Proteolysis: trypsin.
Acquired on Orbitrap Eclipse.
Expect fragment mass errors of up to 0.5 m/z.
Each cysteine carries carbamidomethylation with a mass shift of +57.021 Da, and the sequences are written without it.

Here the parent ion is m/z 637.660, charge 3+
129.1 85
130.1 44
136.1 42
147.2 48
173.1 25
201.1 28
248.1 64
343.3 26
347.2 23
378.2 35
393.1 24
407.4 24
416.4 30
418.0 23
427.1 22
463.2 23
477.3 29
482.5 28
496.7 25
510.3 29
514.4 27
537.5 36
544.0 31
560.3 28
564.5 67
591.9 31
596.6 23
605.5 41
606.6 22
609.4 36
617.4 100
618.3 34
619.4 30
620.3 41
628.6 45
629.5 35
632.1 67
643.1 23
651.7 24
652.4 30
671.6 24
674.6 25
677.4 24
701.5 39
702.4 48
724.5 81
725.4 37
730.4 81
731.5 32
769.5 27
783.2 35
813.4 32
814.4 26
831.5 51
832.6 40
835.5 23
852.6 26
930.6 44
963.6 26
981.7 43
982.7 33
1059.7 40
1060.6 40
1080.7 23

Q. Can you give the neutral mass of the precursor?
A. 1909.958 Da, where the mass equals 3 times (m/z − 1.00728).

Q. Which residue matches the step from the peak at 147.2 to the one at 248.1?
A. The distance between the peaks is 100.9, which fits the residue mass of threonine (T), 101.0.

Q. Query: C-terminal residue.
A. Lysine, i.e. K.

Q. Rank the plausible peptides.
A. RCENGLTVEKDVYVTK (99%)

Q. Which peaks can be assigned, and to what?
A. imm Y = 136.1; y1 = 147.2; y2 = 248.1; y3 = 347.2; b7 2+ = 416.4; y8-H2O 2+ = 482.5; y4 = 510.3; b4 = 560.3; y5 = 609.4; b5 = 617.4; b5 isotope = 618.3; precursor-H2O 3+ = 632.1; b11-H2O 2+ = 643.1; b12 2+ = 701.5; y6 = 724.5; y6 isotope = 725.4; b6 = 730.4; b6 isotope = 731.5; b13 2+ = 783.2; b7 = 831.5; y7-NH3 = 835.5; y7 = 852.6; b8 = 930.6; y8-H2O = 963.6; y8 = 981.7; y8 isotope = 982.7; b9 = 1059.7; y9 = 1080.7